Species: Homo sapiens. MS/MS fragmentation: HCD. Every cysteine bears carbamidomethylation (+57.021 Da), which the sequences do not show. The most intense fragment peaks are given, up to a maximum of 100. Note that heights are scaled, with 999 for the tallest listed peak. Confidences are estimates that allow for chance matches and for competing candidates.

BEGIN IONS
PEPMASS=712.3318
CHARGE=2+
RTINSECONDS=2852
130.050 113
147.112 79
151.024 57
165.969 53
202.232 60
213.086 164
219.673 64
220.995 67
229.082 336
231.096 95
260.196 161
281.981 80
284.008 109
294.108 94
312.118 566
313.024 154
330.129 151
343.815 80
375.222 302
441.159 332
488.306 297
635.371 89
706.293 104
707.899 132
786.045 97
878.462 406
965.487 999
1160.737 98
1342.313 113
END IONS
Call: (ac)-GETESGDAFLDLK
Match confidence: 0.99
Mods: acetylation on the N-terminus | Calculated mass: 1422.6515 Da | Matched intensity: 73% | Bonds covered: 9 of 12 | Protein's organism: Homo sapiens | Order not shown by the fragments: G1-E2, G6-A8
Peak identities:
147.112  y1
213.086  int. ET-H2O
229.082  b2
231.096  int. ET
260.196  y2
312.118  b3-H2O
330.129  b3
375.222  y3
441.159  b4-H2O
488.306  y4
635.371  y5
878.462  y8
965.487  y9